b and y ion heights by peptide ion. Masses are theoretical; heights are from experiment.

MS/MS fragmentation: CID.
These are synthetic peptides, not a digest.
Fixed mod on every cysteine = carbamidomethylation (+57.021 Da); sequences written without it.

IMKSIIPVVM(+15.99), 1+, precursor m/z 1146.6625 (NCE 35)
-----
460.259, 1% "b4"
461.243, 58% "y4"
573.343, 6% "b5"
574.327, 11% "y5"
686.427, 72% "b6"
687.411, 5% "y6"
774.443, 2% "y7"
783.480, 4% "b7"
882.548, 27% "b8"
902.538, 8% "y8"
981.617, 100% "b9"
-----

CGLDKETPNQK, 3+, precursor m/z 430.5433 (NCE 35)
-----
147.113, 2% "y1"
195.111, 7% "y3^2"
218.059, 5% "b2"
243.637, 36% "y4^2"
294.161, 7% "y5^2"
331.143, 17% "b3"
352.158, 17% "b6^2"
358.682, 5% "y6^2"
389.214, 26% "y3"
402.681, 57% "b7^2"
422.730, 10% "y7^2"
446.170, 12% "b4"
480.243, 21% "y8^2"
486.267, 100% "y4"
508.229, 2% "b9^2"
536.785, 36% "y9^2"
565.296, 29% "y10^2"
572.259, 10% "b10^2"
574.265, 7% "b5"
587.315, 21% "y5"
703.308, 5% "b6"
716.357, 5% "y6"
804.356, 7% "b7"
-----

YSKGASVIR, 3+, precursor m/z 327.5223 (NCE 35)
-----
144.605, 2% "y2^2"
175.119, 6% "y1"
194.139, 8% "y3^2"
237.655, 11% "y4^2"
251.103, 5% "b2"
254.132, 7% "b5^2"
273.174, 1% "y5^2"
288.203, 89% "y2"
297.648, 8% "b6^2"
301.685, 6% "y6^2"
347.182, 6% "b7^2"
365.732, 22% "y7^2"
379.198, 1% "b3"
387.271, 22% "y3"
409.248, 100% "y8^2"
474.303, 8% "y4"
507.256, 8% "b5"
594.288, 9% "b6"
602.362, 8% "y6"
-----

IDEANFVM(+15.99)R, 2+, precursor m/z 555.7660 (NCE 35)
-----
175.119, 100% "y1"
229.118, 36% "b2"
322.154, 36% "y2"
358.161, 18% "b3"
421.223, 71% "y3"
429.198, 21% "b4"
441.711, 29% "y7^2"
499.224, 29% "y8^2"
543.241, 46% "b5"
568.291, 46% "y4"
682.334, 75% "y5"
690.309, 18% "b6"
753.371, 39% "y6"
789.378, 11% "b7"
882.414, 54% "y7"
936.413, 68% "b8"
997.441, 18% "y8"
-----

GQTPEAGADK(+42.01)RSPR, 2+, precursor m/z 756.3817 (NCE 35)
-----
272.172, 4% "y2"
287.135, 3% "b3"
359.204, 13% "y3"
384.188, 2% "b4"
464.752, 3% "y8^2"
499.233, 1% "b10^2"
500.270, 68% "y9^2"
564.791, 2% "y10^2"
584.267, 4% "b6"
613.318, 25% "y11^2"
641.289, 4% "b7"
663.842, 14% "y12^2"
669.326, 5% "b13^2"
685.410, 100% "y5"
712.326, 10% "b8"
727.871, 2% "y13^2"
800.437, 3% "y6"
827.353, 18% "b9"
928.496, 4% "y8"
999.533, 2% "y9"
1153.560, 5% "b11"
1225.628, 3% "y11"
1240.592, 5% "b12"
1337.644, 5% "b13"
-----

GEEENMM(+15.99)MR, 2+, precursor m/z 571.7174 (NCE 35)
-----
175.119, 8% "y1"
187.071, 11% "b2"
306.159, 28% "y2"
316.114, 8% "b3"
349.643, 3% "y5^2"
414.164, 1% "y6^2"
445.157, 13% "b4"
453.195, 40% "y3"
478.685, 30% "y7^2"
543.207, 100% "y8^2"
559.199, 14% "b5"
584.235, 24% "y4"
690.240, 12% "b6"
698.278, 34% "y5"
827.321, 33% "y6"
837.275, 9% "b7"
956.363, 23% "y7"
968.316, 10% "b8"
-----

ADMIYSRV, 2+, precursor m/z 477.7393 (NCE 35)
-----
187.071, 4% "b2"
274.187, 4% "y2"
318.112, 16% "b3"
319.187, 3% "y5^2"
361.219, 19% "y3"
384.707, 34% "y6^2"
419.200, 24% "b7^2"
431.196, 39% "b4"
442.221, 4% "y7^2"
524.283, 100% "y4"
594.259, 10% "b5"
637.367, 22% "y5"
681.291, 3% "b6"
768.407, 10% "y6"
837.392, 14% "b7"
-----

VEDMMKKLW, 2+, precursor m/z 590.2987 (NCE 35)
-----
205.097, 21% "y1"
229.118, 13% "b2"
318.181, 14% "y2"
344.145, 21% "b3"
353.209, 2% "y5^2"
367.664, 2% "b6^2"
418.730, 15% "y6^2"
446.276, 15% "y3"
475.186, 7% "b4"
476.243, 100% "y7^2"
488.254, 46% "b8^2"
540.764, 35% "y8^2"
574.371, 22% "y4"
606.226, 8% "b5"
705.412, 35% "y5"
734.321, 3% "b6"
836.452, 18% "y6"
862.416, 23% "b7"
951.479, 33% "y7"
975.500, 44% "b8"
1080.522, 4% "y8"
-----

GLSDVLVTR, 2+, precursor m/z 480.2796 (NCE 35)
-----
171.113, 4% "b2"
175.119, 11% "y1"
258.145, 4% "b3"
276.167, 13% "y2"
373.172, 11% "b4"
375.235, 20% "y3"
395.227, 7% "y7^2"
451.769, 91% "y8^2"
472.240, 100% "b5"
488.319, 26% "y4"
585.324, 15% "b6"
587.388, 7% "y5"
684.393, 13% "b7"
702.414, 6% "y6"
785.440, 13% "b8"
789.446, 26% "y7"
-----

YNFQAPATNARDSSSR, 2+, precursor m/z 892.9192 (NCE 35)
-----
262.151, 2% "y2"
278.114, 8% "b2"
349.183, 3% "y3"
425.182, 7% "b3"
436.215, 73% "y4"
446.715, 2% "y8^2"
497.239, 4% "y9^2"
532.758, 6% "y10^2"
551.242, 12% "y5"
553.241, 3% "b4"
581.284, 17% "y11^2"
616.803, 9% "y12^2"
617.802, 2% "b11^2"
624.278, 6% "b5"
680.832, 4% "y13^2"
707.343, 3% "y6"
718.831, 2% "b13^2"
721.330, 2% "b6"
754.366, 17% "y14^2"
762.347, 2% "b14^2"
778.380, 5% "y7"
792.367, 1% "b7"
811.388, 4% "y15^2"
993.471, 2% "y9"
1161.561, 12% "y11"
1232.598, 3% "y12"
1234.596, 10% "b11"
1349.623, 100% "b12"
1436.655, 2% "b13"
1523.687, 2% "b14"
1610.719, 7% "b15"
-----